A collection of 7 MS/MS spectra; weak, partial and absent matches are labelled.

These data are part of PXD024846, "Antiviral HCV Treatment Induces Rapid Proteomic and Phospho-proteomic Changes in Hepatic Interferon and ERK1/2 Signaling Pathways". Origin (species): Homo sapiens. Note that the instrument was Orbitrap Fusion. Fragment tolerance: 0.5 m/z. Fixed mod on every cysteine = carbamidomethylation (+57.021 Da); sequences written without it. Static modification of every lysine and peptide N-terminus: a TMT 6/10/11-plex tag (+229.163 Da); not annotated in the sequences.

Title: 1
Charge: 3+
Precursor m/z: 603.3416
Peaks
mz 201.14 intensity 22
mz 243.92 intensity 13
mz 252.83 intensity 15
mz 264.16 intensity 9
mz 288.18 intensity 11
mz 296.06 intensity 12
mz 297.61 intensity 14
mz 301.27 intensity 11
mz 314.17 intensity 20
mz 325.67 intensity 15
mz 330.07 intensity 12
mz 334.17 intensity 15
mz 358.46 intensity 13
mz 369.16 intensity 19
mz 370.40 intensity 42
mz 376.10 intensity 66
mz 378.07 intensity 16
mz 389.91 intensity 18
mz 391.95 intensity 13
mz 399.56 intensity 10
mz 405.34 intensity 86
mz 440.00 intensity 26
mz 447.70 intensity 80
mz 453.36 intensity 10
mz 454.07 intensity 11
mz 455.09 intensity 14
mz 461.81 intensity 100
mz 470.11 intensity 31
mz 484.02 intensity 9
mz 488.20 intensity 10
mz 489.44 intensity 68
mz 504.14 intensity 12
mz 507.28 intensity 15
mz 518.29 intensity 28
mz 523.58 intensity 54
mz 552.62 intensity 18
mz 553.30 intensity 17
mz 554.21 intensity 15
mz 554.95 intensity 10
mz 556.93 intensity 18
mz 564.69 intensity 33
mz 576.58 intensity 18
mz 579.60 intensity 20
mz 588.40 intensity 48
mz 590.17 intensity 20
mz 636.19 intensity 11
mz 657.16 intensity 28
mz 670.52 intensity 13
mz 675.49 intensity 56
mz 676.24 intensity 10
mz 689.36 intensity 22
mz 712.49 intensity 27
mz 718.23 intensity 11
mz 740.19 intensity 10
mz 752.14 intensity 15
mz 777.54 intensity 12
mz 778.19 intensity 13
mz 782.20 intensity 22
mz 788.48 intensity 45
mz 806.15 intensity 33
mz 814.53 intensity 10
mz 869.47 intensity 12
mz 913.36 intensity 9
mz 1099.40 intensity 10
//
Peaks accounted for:
- 376.10: y1
- 489.44: y2
- 588.40: y3
- 675.49: y4
- 788.48: y5
- 740.19: b4
- 454.07: b5++
- 405.34: b5-H3PO4++
- 461.81: b6-H3PO4++
- 518.29: b7-H3PO4++
Interpretation: EPFHS(+79.97)ILSVLK
Probability correct: 99%
Theoretical neutral mass: 1807.0051 Da
Backbone bonds with an ion: 7 of 10
Source protein: NAD(P)H-hydrate epimerase (NAXE, Q8NCW5)
Order not fixed by the main ion series: E1-H4

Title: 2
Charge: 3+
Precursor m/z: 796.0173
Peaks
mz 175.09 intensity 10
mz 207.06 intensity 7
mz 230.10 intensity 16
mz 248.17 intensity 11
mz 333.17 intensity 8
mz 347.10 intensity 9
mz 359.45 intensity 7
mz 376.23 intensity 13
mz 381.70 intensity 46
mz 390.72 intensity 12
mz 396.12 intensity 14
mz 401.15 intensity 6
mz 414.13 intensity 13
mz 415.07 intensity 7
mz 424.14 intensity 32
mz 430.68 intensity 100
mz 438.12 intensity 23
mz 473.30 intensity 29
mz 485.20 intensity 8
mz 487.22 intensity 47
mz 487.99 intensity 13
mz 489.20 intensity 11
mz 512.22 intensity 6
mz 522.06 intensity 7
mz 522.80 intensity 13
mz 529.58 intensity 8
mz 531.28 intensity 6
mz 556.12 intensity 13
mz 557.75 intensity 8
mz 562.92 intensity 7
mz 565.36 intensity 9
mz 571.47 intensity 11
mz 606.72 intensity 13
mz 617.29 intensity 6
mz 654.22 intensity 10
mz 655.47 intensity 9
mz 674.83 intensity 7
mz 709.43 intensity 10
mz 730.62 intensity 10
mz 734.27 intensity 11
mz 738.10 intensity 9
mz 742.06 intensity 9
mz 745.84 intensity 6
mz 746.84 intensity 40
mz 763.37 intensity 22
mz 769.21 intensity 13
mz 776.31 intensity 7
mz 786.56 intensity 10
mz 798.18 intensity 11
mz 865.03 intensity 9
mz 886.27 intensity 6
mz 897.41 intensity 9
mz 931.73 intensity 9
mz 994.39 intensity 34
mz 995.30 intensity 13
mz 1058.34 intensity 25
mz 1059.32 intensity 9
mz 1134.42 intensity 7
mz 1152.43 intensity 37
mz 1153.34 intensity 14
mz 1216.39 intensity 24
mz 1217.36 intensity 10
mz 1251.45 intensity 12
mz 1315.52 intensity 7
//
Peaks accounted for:
- 175.09: y1
- 401.15: y3
- 798.18: y6
- 1058.34: y8
- 529.58: y8++
- 1216.39: y10
- 1315.52: y11
- 512.22: b2
- 654.22: b4
- 396.12: b5++
- 617.29: y5-H2O
- 414.13: b2-H3PO4
- 485.20: b3-H3PO4
- 556.12: b4-H3PO4
- 347.10: b5-H3PO4++
- 430.68: b6-H3PO4++
- 487.22: b7-H3PO4++
- 1152.43: b8-H2O
- 565.36: b9-H3PO4++
- 745.84: b12-H3PO4++
- 763.37: precursor-H3PO4+++
- 1059.32: y8 iso1
- 1153.34: b8-H2O iso1
- 1217.36: y10 iso1
Interpretation: T(+79.97)TAAHS(+79.97)LVGTPYYM(+15.99)SPER
Probability correct: 55%
Other possibilities: TT(+79.97)AAHS(+79.97)LVGTPYYM(+15.99)SPER - 45%

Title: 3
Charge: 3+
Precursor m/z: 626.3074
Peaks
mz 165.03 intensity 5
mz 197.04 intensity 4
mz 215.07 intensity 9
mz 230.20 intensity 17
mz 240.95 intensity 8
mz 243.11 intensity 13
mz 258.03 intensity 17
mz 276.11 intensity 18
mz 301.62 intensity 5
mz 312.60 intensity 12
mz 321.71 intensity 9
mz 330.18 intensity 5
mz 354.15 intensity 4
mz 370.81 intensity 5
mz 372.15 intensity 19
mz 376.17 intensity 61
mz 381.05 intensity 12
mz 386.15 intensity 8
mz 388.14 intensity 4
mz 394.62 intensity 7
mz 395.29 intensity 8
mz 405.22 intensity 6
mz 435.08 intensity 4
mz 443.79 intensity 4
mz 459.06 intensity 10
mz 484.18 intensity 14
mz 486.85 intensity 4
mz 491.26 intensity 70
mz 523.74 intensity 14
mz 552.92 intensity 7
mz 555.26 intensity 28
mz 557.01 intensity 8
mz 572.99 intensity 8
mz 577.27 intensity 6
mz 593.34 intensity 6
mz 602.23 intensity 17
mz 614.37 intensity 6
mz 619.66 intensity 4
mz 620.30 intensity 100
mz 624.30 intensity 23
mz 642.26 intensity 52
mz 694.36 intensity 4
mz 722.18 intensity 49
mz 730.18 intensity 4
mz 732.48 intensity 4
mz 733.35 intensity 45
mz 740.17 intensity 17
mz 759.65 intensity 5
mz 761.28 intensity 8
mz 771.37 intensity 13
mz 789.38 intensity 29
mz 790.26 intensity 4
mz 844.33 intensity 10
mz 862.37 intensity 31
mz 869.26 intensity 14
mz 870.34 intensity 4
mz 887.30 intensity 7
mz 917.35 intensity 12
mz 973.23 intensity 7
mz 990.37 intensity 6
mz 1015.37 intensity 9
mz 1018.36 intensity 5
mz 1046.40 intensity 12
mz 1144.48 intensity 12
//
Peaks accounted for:
- 376.17: y1
- 491.26: y2
- 620.30: y3
- 733.35: y4
- 862.37: y5
- 990.37: y6
- 740.17: b5
- 887.30: b6
- 1015.37: b7
- 1144.48: b8
- 602.23: y3-H2O
- 844.33: y5-H2O
- 484.18: b3-H3PO4
- 555.26: b4-H3PO4
- 642.26: b5-H3PO4
- 722.18: b5-H2O
- 321.71: b5-H3PO4++
- 789.38: b6-H3PO4
- 869.26: b6-H2O
- 395.29: b6-H3PO4++
- 435.08: b6-H2O++
- 917.35: b7-H3PO4
- 459.06: b7-H3PO4++
- 1046.40: b8-H3PO4
- 523.74: b8-H3PO4++
- 790.26: b6-H3PO4 iso1
- 870.34: b6-H2O iso1
Interpretation: NAS(+79.97)ASFQELEDK
Probability correct: 95%
Theoretical neutral mass: 1875.9021 Da
Backbone bonds with an ion: 7 of 11
Source protein: DnaJ homolog subfamily C member 2 (DNAJC2, Q99543)
Order not fixed by the main ion series: N1-S5

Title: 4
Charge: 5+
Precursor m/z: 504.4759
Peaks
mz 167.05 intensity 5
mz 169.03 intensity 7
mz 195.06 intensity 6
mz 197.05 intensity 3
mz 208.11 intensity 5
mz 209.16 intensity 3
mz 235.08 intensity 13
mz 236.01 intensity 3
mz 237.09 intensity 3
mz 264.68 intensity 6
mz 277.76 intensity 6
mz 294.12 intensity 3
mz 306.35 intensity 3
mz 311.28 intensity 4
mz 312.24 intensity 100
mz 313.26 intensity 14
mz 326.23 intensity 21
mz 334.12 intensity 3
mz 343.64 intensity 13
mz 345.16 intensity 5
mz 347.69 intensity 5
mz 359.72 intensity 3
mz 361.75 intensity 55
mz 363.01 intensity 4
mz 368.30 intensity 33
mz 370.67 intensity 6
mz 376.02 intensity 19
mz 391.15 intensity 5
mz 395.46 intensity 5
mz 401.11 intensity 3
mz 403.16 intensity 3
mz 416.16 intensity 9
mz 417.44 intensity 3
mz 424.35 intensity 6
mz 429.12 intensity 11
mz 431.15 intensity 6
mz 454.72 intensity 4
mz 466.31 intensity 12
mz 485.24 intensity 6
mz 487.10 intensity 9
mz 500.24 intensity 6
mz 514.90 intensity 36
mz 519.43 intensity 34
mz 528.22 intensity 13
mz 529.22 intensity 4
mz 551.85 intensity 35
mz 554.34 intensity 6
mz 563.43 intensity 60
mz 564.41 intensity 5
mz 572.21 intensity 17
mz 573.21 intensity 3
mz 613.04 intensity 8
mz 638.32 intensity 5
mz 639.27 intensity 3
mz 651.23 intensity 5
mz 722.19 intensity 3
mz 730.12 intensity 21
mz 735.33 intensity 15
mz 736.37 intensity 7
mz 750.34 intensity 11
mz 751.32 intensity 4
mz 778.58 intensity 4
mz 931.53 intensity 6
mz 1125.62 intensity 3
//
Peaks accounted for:
- 638.32: y5
- 735.33: y6
- 368.30: y6++
- 931.53: y8
- 466.31: y8++
- 514.90: y9++
- 1125.62: y10
- 563.43: y10++
- 376.02: y10+++
- 613.04: y11++
- 730.12: y13++
- 487.10: y13+++
- 778.58: y14++
- 519.43: y14+++
- 551.85: y15+++
- 345.16: b1
- 416.16: b2
- 572.21: b4-H3PO4
- 573.21: b4-H3PO4 iso1
- 736.37: y6 iso1
Interpretation: DASS(+79.97)PVPPPHVPPPVPPLRPR
Probability correct: 65%
Other possibilities: DAS(+79.97)SPVPPPHVPPPVPPLRPR - 35%
Source protein: Sorbin and SH3 domain-containing protein 2 (SORBS2, O94875)

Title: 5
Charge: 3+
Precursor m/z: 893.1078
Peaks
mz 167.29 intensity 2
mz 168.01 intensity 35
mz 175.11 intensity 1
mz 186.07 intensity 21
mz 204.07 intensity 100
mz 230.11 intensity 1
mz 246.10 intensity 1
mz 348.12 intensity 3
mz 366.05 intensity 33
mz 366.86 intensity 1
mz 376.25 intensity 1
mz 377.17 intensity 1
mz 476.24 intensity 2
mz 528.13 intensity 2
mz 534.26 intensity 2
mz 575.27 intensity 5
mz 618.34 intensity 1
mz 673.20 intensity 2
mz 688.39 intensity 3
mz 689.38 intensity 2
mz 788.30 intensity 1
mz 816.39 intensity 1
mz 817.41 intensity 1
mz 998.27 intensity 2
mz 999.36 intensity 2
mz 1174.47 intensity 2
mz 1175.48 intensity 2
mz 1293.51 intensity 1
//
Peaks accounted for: nothing assigned
Interpretation: unassigned

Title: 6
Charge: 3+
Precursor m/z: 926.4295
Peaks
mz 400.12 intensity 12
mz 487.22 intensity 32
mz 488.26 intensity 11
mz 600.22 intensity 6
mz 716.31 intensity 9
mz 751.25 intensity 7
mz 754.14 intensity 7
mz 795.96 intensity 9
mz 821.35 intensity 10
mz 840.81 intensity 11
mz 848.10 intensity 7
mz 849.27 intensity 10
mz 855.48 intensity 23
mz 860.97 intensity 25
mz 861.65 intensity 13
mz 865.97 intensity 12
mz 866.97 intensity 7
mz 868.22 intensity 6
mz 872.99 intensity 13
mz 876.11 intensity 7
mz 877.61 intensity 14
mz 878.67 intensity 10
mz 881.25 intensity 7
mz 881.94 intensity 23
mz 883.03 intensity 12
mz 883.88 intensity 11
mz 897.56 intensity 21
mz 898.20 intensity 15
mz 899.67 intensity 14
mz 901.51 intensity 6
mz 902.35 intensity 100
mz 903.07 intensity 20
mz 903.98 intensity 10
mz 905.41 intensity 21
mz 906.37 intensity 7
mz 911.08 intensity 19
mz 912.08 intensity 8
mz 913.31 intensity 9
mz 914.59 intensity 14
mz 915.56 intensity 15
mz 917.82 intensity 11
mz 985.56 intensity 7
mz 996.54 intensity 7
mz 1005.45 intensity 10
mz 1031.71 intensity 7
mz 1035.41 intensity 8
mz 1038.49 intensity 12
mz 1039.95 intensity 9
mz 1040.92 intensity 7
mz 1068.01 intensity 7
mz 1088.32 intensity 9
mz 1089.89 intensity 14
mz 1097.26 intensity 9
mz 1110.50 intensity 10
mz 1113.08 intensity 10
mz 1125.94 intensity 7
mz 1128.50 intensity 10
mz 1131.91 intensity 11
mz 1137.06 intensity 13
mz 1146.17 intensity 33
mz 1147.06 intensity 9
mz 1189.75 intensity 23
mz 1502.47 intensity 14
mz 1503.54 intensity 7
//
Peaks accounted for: nothing assigned
Interpretation: not identified

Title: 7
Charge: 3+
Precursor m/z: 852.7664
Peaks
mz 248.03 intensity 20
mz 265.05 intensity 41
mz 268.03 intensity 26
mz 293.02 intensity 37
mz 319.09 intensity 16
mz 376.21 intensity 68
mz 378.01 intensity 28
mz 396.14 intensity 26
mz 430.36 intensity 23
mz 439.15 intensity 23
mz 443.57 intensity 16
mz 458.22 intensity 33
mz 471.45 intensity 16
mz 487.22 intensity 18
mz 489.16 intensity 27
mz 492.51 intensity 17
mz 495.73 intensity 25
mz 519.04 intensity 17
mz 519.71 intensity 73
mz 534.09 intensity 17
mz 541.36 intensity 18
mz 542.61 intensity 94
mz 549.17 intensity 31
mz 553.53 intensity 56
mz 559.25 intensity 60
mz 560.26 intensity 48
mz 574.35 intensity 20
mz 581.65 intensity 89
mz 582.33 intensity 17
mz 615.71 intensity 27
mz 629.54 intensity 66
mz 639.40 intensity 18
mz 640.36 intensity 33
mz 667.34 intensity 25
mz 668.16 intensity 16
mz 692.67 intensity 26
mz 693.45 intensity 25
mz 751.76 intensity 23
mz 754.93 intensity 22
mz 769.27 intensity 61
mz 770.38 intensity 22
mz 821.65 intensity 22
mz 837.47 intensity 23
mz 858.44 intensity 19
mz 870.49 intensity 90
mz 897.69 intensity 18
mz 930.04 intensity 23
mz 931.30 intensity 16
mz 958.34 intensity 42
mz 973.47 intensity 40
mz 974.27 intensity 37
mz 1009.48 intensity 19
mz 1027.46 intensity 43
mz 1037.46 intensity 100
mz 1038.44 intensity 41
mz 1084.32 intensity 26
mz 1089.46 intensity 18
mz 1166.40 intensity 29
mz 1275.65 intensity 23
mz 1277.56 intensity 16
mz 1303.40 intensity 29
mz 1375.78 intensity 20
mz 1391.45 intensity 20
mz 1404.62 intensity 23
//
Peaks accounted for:
- 376.21: y1
- 489.16: y2
- 1037.46: y7
- 458.22: b2
- 559.25: b3
- 769.27: b5
- 870.49: b6
- 770.38: b5 iso1
- 1038.44: y7 iso1
Interpretation: EVTPLTSS(+79.97)PGIQPSCGM(+15.99)IK
Probability correct: 75%
Other possibilities: EVTPLTS(+79.97)SPGIQPSCGM(+15.99)IK - 20%
Source protein: Proline-serine-threonine phosphatase-interacting protein 1 (PSTPIP1, O43586)